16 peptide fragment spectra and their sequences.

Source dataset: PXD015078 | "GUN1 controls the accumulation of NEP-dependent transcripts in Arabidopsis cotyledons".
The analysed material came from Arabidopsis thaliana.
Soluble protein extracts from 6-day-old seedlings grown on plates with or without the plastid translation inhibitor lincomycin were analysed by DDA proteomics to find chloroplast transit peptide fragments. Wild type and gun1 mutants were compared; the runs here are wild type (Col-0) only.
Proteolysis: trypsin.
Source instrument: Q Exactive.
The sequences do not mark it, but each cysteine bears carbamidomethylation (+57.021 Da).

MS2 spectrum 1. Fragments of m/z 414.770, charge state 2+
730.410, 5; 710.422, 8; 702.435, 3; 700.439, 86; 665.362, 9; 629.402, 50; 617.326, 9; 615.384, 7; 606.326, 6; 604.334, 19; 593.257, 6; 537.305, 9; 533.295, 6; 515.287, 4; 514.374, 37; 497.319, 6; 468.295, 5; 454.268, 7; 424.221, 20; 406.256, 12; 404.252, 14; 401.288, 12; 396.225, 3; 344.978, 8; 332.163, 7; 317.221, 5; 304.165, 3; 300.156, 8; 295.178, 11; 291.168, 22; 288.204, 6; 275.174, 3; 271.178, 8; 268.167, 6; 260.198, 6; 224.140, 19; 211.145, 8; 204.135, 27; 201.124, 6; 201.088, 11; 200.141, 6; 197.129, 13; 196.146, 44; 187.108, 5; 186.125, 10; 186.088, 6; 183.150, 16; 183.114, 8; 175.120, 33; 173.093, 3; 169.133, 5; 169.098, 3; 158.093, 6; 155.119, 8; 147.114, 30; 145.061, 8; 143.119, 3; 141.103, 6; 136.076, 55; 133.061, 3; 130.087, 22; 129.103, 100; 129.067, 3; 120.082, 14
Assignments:
158.09,y1-NH3
175.12,y1
183.11,b2-NH3
200.14,b2
271.18,y2-NH3
288.20,y2
300.16,int ADI
401.29,y3
406.26,prec-NH3(2+)
514.37,y4
629.40,y5
700.44,y6
Top candidate: KADIILR, probability 99%

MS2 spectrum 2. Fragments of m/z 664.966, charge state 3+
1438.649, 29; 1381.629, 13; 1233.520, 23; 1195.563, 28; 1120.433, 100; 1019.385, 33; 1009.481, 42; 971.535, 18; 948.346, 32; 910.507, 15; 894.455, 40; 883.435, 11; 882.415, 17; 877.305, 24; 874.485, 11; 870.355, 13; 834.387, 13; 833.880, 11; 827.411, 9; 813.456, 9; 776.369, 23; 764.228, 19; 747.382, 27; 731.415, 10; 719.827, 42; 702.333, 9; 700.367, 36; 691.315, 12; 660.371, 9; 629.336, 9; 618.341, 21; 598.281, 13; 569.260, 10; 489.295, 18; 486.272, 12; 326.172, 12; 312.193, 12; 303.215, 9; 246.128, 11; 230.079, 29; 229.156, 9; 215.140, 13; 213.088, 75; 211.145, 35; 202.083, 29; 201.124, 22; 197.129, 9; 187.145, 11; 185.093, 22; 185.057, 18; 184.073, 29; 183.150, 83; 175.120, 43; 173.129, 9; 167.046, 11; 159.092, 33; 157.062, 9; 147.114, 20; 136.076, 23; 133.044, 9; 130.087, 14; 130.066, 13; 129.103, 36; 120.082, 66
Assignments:
120.08,immonium F
159.09,immonium W
175.12,y1
202.08,a2
230.08,b2
303.22,y2
326.17,int PDI
489.30,y3
569.26,int PDIGGE
598.28,y8(2+)
618.34,y4
691.32,y10(2+)
719.83,y11(2+)
747.38,y5
776.37,y12(2+)
833.88,y13(2+)
834.39,y13(2+) isotope
882.42,y14(2+)
894.46,y6
1009.48,y7
1195.56,y8
1381.63,y10
1438.65,y11
Top candidate: NDPDIGGEWDFEEWKR, probability 99%

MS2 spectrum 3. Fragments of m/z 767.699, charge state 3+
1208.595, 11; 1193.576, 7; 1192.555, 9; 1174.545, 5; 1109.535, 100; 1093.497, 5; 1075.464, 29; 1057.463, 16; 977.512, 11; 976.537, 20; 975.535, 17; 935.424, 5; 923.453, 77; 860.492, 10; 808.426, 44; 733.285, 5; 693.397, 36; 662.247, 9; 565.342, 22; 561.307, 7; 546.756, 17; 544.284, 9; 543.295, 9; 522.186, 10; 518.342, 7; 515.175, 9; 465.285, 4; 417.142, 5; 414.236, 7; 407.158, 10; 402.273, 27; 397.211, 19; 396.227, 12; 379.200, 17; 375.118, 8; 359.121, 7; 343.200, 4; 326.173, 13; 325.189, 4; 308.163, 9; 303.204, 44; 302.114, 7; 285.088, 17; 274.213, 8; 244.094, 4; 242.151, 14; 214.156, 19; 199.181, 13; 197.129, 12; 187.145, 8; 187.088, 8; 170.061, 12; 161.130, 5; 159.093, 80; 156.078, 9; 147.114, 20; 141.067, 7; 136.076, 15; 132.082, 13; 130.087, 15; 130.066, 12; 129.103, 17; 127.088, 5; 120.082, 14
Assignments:
120.08,immonium F
129.10,y1-H2O
130.09,y1-NH3
136.08,immonium Y
147.11,y1
159.09,immonium W
214.16,a2
242.15,b2
244.09,int DGA
302.11,int WD
303.20,y3
325.19,b3-H2O
326.17,b3-NH3
343.20,b3
359.12,int DDGA
375.12,int GSDD
396.23,b4-H2O
397.21,b4-NH3
402.27,y4
407.16,int FGSD
414.24,b4
417.14,int WDD
543.30,b5-H2O
544.28,b5-NH3
546.76,y10-NH3(2+)
561.31,b5
565.34,y5
693.40,y7
808.43,y8
923.45,y9
935.42,b9
1093.50,b11
1109.54,y10
1174.55,b12-H2O
1192.56,b12
1208.60,y11
Top candidate: QLTAFGSDDGTVWDDGAYVGVK, probability 99%

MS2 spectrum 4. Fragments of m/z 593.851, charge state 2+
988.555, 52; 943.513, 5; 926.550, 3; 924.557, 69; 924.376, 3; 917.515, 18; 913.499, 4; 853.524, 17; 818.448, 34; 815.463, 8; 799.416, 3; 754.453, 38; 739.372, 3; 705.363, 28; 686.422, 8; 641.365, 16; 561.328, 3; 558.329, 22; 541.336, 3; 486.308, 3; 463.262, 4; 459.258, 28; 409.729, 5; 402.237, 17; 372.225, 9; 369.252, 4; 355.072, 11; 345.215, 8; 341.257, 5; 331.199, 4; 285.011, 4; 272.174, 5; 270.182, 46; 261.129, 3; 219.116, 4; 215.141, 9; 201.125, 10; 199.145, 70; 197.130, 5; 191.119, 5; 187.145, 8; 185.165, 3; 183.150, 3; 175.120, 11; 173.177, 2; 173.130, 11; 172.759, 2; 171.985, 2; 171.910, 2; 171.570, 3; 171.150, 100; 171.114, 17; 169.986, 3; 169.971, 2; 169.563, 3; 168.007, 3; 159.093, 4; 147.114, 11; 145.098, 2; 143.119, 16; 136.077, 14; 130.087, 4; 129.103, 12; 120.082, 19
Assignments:
129.10,y1-H2O
130.09,y1-NH3
143.12,int VA-CO
147.11,y1
171.11,int VA
171.15,a2
199.15,b2
261.13,int IM(ox)
270.18,b3
341.26,a4
345.22,y3
369.25,b4
402.24,y4
409.73,y8(2+)
459.26,y5
558.33,y6
641.37,y7-CH4SO
705.36,y7
754.45,y8-CH4SO
818.45,y8
853.52,y9-CH4SO
917.52,y9
924.56,y10-CH4SO
988.56,y10
Top candidate: VVAVIM(ox)VGGPTK, probability 99%

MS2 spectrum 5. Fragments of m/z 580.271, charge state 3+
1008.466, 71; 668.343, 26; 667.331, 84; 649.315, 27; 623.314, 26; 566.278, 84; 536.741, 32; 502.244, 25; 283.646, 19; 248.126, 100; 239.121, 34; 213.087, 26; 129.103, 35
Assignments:
129.10,y1-H2O
213.09,int PD
239.12,b4-H2O(2+)
248.13,b4(2+)
283.65,b5(2+)
502.24,y4
536.74,y9(2+)
566.28,b5
649.32,b6-H2O
667.33,b6
1008.47,b9
Top candidate: RHNSATPDEQTHM(ox)AK, probability 90%

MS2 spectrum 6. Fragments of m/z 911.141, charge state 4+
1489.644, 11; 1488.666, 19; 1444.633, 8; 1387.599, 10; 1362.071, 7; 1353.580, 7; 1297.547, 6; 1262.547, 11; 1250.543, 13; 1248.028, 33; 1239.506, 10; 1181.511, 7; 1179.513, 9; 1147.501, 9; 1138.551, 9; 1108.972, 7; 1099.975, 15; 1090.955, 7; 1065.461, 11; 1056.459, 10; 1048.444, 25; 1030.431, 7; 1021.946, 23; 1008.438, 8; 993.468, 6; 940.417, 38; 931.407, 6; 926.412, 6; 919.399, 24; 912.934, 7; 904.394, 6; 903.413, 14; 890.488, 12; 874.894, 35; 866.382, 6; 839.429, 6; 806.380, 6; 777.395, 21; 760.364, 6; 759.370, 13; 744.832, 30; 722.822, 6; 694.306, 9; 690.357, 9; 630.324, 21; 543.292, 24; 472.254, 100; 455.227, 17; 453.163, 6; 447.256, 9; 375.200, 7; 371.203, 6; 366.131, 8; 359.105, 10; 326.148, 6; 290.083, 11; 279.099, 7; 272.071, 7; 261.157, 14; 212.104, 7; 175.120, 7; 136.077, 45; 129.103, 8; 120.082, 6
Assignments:
120.08,immonium F
129.10,y1-H2O
136.08,immonium Y
212.10,int PN
261.16,y2
272.07,int EC-H2O
279.10,int YD
290.08,int EC
326.15,int PNN
366.13,int SYD
371.20,b3
375.20,y3
453.16,int SSYD
455.23,b4-NH3
472.25,b4
543.29,y5
630.32,y6
694.31,b12(2+)
744.83,b13(2+)
759.37,y7
866.38,b15-NH3(2+)
874.89,b15(2+)
903.41,b8
919.40,y8
931.41,b16-H2O(2+)
940.42,b16(2+)
1021.95,b17(2+)
1030.43,y9-H2O
1048.44,y9
1056.46,b18-H2O(2+)
1065.46,b18(2+)
1099.98,b19-H2O(2+)
1108.97,b19(2+)
1147.50,y10
1179.51,b10
1181.51,b20-H2O(2+)
1239.51,b21-NH3(2+)
1248.03,b21(2+)
1250.54,b11
1262.55,y11
1297.55,b22(2+)
1353.58,b23-NH3(2+)
1362.07,b23(2+)
1387.60,b12
1488.67,b13
Top candidate: RVDTCAAEFEAHTPYMYSSYDVECESAPNNK, probability 99%

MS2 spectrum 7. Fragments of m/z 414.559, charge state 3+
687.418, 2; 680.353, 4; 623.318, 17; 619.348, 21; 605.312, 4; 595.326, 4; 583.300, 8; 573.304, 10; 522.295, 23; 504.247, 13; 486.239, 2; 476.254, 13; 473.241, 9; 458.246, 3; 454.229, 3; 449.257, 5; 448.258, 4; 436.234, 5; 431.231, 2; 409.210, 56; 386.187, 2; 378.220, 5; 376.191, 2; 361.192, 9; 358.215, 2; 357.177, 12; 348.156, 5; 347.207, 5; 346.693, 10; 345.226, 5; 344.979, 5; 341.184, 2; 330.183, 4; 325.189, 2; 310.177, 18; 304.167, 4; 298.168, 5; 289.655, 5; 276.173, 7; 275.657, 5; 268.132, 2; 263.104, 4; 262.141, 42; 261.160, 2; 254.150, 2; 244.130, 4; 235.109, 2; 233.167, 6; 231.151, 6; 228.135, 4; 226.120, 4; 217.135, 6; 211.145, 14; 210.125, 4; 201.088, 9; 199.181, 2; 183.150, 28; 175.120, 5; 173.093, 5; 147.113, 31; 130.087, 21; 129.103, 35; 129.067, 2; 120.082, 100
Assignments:
120.08,immonium F
129.10,y1-H2O
130.09,y1-NH3
147.11,y1
173.09,int AE-CO
183.15,int PI-CO
201.09,int AE
211.15,int PI
233.17,int IF-CO
235.11,int FD-CO
244.13,y2-H2O
261.16,int IF
262.14,y2
263.10,int FD
276.17,b2
310.18,y5(2+)
330.18,b3-NH3
347.21,b3
348.16,int AEF
358.22,int FPI
376.19,int IFD
409.21,y3
448.26,a4
458.25,b4-H2O
473.24,int PIFD
476.25,b4
522.30,y4
595.33,a5
605.31,b5-H2O
619.35,y5
623.32,b5
Top candidate: FKAEFPIFDK, probability 99%

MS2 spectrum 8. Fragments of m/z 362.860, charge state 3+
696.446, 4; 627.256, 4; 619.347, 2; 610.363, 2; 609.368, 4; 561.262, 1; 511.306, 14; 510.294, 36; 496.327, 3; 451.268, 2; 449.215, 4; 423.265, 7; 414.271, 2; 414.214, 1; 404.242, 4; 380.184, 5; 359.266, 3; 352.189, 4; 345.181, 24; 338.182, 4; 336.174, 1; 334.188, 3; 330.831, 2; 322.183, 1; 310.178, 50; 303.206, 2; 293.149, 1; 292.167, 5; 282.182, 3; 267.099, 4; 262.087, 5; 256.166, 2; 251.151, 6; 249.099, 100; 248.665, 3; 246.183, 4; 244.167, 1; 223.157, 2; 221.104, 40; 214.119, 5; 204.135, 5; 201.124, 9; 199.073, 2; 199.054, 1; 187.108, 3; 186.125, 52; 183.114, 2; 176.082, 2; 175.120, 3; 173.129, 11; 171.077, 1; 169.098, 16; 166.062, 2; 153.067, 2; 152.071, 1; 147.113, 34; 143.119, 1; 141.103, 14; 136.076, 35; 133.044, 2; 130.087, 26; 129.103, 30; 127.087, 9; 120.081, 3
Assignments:
129.10,y1-H2O
130.09,y1-NH3
133.04,immonium C(cam)
147.11,y1
246.18,y2
248.67,y4(2+)
262.09,b2
359.27,y3
404.24,y7-H2O(2+)
496.33,y4
696.45,y6
Top candidate: TCESIHIVK, probability 90%

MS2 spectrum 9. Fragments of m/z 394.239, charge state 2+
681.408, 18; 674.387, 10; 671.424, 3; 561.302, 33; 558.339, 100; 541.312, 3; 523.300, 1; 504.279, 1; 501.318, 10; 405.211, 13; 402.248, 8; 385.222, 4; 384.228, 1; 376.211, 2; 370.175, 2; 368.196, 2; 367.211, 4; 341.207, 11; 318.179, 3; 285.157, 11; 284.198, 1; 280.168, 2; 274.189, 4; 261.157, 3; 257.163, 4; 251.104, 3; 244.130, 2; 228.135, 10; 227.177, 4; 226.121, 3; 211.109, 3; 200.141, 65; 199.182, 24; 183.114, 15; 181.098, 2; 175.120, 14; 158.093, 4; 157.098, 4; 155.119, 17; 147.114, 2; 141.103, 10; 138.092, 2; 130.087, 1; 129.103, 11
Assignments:
129.10,y1-H2O
130.09,y1-NH3
147.11,y1
199.18,a2
227.18,b2
244.13,y2-NH3
261.16,y2
284.20,b3
318.18,y3
405.21,y4
504.28,y5
561.30,y6
674.39,y7
Top candidate: LLGVSGNK, probability 99%

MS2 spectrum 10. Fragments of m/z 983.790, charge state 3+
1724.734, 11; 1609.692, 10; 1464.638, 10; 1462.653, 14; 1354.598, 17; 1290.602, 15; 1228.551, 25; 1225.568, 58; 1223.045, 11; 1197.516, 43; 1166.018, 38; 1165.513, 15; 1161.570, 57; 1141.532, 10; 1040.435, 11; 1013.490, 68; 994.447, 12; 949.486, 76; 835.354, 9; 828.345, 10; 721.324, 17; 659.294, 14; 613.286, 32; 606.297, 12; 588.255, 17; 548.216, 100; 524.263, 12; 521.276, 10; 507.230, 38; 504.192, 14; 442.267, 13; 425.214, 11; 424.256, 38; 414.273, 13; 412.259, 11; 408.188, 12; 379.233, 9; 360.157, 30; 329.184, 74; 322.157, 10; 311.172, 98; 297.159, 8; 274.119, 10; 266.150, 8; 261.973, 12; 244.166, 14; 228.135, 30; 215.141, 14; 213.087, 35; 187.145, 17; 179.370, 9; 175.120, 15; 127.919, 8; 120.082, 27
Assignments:
120.08,immonium F
175.12,y1
187.15,int LT-CO
213.09,int PD
215.14,int LT
228.14,b3
311.17,b4-H2O
322.16,y2
329.18,b4
360.16,int PDF
414.27,a5
424.26,b5-H2O
442.27,b5
524.26,y4-CH4SO
588.26,y4
606.30,int PDFFV
613.29,y11(2+)
659.29,y5
721.32,int PDFFVD
828.35,y15-H2O(2+)
949.49,y9-CH4SO
1013.49,y9
1161.57,y11-CH4SO
1197.52,y21(2+)
1225.57,y11
1354.60,y12
1462.65,y14-CH4SO
Top candidate: GGLTINPDFFVDFGDEPDGPSLAHEM(ox)R, probability 90%

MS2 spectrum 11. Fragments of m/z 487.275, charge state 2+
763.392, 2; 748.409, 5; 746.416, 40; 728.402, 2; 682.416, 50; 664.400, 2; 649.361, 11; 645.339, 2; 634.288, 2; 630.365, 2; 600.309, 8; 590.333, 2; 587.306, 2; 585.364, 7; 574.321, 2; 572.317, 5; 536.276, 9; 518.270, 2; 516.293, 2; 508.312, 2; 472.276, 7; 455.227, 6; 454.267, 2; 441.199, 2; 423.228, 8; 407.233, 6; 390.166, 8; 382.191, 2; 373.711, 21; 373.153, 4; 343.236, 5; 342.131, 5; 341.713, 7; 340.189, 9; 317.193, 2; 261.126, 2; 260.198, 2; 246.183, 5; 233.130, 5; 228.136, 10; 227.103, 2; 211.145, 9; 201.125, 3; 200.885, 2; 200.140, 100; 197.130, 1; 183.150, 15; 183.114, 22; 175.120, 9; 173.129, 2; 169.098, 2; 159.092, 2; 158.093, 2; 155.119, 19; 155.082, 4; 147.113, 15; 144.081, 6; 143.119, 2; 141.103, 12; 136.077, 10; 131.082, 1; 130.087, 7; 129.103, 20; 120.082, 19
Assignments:
129.10,y1-H2O
130.09,y1-NH3
147.11,y1
183.15,int IP-CO
200.14,a2
211.15,int IP
228.14,b2
260.20,y2
261.13,int M(ox)L
340.19,int PLE
341.71,y6-CH4SO(2+)
343.24,y3-CH4SO
373.71,y6(2+)
407.23,y3
472.28,y4-CH4SO
518.27,y4-H2O
536.28,y4
585.36,y5-CH4SO
600.31,int PLEM(ox)L
649.36,y5
682.42,y6-CH4SO
728.40,y6-H2O
746.42,y6
Top candidate: NIPLEM(ox)LK, probability 99%

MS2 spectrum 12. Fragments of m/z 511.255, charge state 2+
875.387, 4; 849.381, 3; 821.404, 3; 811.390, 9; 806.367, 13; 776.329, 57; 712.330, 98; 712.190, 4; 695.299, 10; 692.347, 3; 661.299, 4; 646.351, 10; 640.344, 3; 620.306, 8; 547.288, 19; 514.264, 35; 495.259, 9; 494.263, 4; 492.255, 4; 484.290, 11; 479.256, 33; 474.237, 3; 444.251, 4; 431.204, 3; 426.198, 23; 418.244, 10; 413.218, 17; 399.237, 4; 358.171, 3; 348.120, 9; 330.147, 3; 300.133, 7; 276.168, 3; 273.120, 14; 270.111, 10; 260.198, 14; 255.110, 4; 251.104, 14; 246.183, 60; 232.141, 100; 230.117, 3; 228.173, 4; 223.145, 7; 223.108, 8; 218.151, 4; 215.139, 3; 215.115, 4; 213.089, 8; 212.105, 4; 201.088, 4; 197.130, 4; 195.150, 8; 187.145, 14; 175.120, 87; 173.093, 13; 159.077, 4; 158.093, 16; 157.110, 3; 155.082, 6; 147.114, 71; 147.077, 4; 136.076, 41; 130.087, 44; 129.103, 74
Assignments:
129.10,y1-H2O
130.09,y1-NH3
147.11,y1
228.17,y2-H2O
246.18,y2
399.24,b3
444.25,y4-CH4SO
479.26,prec-CH4SO(2+)
514.26,b4
661.30,b5
712.33,b6-CH4SO
776.33,b6
875.39,b7
Top candidate: RLEDM(ox)DVK, probability 99%

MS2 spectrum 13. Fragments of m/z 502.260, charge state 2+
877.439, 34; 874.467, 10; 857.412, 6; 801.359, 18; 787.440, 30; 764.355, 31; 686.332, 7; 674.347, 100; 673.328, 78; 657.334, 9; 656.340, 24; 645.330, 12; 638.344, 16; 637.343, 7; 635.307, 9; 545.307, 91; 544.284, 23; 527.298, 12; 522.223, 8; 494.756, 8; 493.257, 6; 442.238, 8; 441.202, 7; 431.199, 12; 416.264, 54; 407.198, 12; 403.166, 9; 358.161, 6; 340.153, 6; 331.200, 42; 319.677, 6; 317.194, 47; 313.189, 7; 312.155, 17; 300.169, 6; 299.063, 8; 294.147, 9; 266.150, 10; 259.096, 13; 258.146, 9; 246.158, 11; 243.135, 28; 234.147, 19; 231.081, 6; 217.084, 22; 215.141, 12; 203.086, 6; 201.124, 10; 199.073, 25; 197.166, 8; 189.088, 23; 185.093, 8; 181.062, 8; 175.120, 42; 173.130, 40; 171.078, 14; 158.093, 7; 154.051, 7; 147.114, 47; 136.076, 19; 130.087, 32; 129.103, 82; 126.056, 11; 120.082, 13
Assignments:
158.09,y1-NH3
173.13,int SL-CO
175.12,y1
189.09,a2
199.07,b2-H2O
201.12,int SL
215.14,int LE-CO
217.08,b2
243.14,int LE
246.16,y2
259.10,int EE
300.17,y3-NH3
312.16,b3-H2O
317.19,y3
340.15,int EEV-H2O
358.16,int EEV
416.26,y4
441.20,b4-H2O
493.26,prec-H2O(2+)
527.30,y5-H2O
545.31,y5
656.34,y6-H2O
674.35,y6
787.44,y7
874.47,y8
Top candidate: ESLEEVAAR, probability 99%

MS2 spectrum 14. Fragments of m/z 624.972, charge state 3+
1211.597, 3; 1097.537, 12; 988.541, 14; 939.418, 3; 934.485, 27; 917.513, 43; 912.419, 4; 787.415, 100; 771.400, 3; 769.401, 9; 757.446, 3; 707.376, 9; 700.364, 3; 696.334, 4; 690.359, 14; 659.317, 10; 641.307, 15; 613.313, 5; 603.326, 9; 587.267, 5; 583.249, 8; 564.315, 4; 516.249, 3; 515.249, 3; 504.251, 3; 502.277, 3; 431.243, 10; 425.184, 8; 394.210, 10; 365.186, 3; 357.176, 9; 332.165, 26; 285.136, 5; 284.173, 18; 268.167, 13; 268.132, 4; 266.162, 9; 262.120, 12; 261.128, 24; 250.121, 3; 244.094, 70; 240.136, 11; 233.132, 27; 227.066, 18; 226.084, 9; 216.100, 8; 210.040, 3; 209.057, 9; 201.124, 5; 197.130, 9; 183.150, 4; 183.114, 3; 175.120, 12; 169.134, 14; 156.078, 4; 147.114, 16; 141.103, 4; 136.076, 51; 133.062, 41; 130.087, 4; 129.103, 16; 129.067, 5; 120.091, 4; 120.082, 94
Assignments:
120.08,immonium F
129.10,y1-H2O
130.09,y1-NH3
136.08,immonium Y
147.11,y1
216.10,a2
226.08,b2-H2O
227.07,b2-NH3
244.09,b2
262.12,int FN
266.16,y2-H2O
284.17,y2
285.14,int FH
357.18,b3
394.21,y7(2+)
425.18,int FNY
431.24,y3
502.28,y4
504.25,int PSTAF
515.25,b5
603.33,y5
641.31,int PSTAFH
690.36,y6
769.40,y7-H2O
787.42,y7
934.49,y8
939.42,b8
1097.54,y9
1211.60,y10
Top candidate: DQIGTFNYFPSTAFHK, probability 99%

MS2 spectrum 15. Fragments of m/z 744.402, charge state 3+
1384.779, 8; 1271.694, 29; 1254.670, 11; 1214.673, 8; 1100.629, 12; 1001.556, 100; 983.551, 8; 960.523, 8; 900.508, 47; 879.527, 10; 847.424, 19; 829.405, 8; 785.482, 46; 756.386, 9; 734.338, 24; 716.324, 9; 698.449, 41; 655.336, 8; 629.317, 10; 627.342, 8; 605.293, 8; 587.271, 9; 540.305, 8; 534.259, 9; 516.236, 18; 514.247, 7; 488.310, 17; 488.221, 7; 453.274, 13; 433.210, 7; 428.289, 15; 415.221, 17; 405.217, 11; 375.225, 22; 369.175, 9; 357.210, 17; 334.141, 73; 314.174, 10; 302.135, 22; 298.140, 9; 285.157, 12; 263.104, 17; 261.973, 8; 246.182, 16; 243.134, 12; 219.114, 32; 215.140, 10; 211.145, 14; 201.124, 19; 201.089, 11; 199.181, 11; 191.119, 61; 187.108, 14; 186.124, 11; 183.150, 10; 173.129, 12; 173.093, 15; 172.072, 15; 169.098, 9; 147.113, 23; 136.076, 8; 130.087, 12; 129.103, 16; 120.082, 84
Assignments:
120.08,immonium F
129.10,y1-H2O
130.09,y1-NH3
147.11,y1
172.07,int GN
173.09,int TA
173.13,int VT-CO
183.15,int PL-CO
191.12,a2
201.09,int AE
201.12,int VT
211.15,int PL
215.14,int EI-CO
219.11,b2
243.13,int EI
246.18,y2
263.10,int FD
285.16,int IGN
302.14,int TAE
314.17,int AEI
334.14,b3
375.23,y3
405.22,a4
415.22,int TAEI
433.21,b4
453.27,int PLIE
488.31,y4
534.26,b5
605.29,b6
627.34,y12-H2O(2+)
698.45,y6
716.32,b7-H2O
734.34,b7
785.48,y7
829.41,b8-H2O
847.42,b8
900.51,y8
983.55,y9-H2O
1001.56,y9
1100.63,y10
1214.67,y11
1254.67,y12-NH3
1271.69,y12
1384.78,y13
Top candidate: AFDVTAEIIGNVTDSPLIEVK, probability 99%

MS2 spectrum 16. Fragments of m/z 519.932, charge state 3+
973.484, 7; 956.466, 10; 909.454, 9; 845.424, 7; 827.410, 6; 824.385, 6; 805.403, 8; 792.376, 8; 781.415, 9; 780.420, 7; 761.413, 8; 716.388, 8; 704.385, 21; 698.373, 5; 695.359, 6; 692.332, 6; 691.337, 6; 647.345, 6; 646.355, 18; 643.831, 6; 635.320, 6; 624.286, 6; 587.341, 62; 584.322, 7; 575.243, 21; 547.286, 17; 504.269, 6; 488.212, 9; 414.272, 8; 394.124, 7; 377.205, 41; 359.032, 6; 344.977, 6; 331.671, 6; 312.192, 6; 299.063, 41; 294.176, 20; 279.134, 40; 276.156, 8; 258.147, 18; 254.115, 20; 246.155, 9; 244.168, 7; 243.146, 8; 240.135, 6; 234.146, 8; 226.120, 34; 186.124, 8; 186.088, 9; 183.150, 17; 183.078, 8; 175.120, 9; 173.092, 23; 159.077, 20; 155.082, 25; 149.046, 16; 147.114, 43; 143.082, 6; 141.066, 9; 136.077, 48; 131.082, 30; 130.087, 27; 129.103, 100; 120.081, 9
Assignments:
129.10,y1-H2O
130.09,y1-NH3
147.11,y1
173.09,a2
183.08,b2-H2O
254.12,b3-H2O
258.15,y2-H2O
276.16,y2
294.18,y5(2+)
312.19,int PIT
377.21,y3
587.34,y5
635.32,y11-NH3(2+)
643.83,y11(2+)
695.36,b7-H2O
698.37,y6-H2O
716.39,y6
824.39,b8-H2O
827.41,y7-H2O
845.42,y7
956.47,y8-NH3
973.48,y8
Top candidate: EAAANKQEEPITEK, probability 99%